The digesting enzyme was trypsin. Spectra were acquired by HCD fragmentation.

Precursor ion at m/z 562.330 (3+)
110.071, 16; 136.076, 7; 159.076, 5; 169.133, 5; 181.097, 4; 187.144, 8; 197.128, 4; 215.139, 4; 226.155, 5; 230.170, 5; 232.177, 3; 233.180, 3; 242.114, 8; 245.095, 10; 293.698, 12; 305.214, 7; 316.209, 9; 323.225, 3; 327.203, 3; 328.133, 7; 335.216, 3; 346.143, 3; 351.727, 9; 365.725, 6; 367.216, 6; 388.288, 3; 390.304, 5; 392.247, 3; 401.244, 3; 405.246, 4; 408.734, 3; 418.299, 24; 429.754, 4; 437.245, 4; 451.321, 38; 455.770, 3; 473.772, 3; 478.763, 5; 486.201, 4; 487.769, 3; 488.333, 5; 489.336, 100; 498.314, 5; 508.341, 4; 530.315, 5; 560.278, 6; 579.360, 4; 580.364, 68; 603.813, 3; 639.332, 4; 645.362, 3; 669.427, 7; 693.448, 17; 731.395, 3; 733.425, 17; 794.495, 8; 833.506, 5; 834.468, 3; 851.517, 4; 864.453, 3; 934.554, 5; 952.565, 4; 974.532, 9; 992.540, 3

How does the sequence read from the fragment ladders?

From precursor m/z 562.330 and charge 3+, the neutral mass comes to 1683.968 Da.

y series, C-terminal end first, starting from the mass of water plus a proton (19.018):
y1 451.321: +432.303 = K(+304.21)
y2 580.364: +129.043 = E
y3 693.448: +113.084 = L/I
y4 794.495: +101.047 = T
y5 851.517: +57.022 = G
y6 952.565: +101.048 = T
Gap between the last y ion and the whole peptide (MH+): 732.41 = a gap that this step does not resolve

The b ions, taken from the N-terminus, build up from a proton (1.007):
b1 418.299: +417.292 = L/I with the terminal +304.21
b2 489.336: +71.037 = A
b4 733.425: +244.089 = possibly D + E, or M(+15.99) + P (order not shown)
b5 834.468: +101.043 = T
b7 992.540: +158.072 = possibly A + S, or G + T (order not shown)
The gap from the last b ion to the whole peptide (MH+, less water) is 674.42, which corresponds to a gap that this step does not resolve

That gives [+304.2071]-LA<gap 244.089>TGTLEK[+304.2071]; these steps do not settle the rest. Read L as L or I.

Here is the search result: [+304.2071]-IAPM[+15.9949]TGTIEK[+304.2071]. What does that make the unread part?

244.089 Da is PM[+15.9949], whose residues add up to 244.088.
Whole peptide: calculated 1683.973 Da, measured 1683.968.

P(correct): 0.95
Close rivals: [+304.2071]-IAP[+15.9949]MTGTIEK[+304.2071], 0.05
Labelled peaks, taking the likeliest candidate:
| m/z | ion |
|---|---|
| 159.076 | internal TG |
| 187.144 | internal TI-CO |
| 197.128 | internal TI-H2O |
| 215.139 | internal TI |
| 245.095 | internal PM[+15.9949] |
| 305.214 | cleaved tag |
| 328.133 | internal PM[+15.9949]T-H2O |
| 346.143 | internal PM[+15.9949]T |
| 390.304 | a1 |
| 418.299 | b1 |
| 451.321 | y1 |
| 489.336 | b2 |
| 580.364 | y2 |
| 669.427 | b4-CH4SO |
| 693.448 | y3 |
| 733.425 | b4 |
| 794.495 | y4 |
| 833.506 | y5-H2O |
| 834.468 | b5 |
| 851.517 | y5 |
| 934.554 | y6-H2O |
| 952.565 | y6 |
| 974.532 | b7-H2O |
| 992.540 | b7 |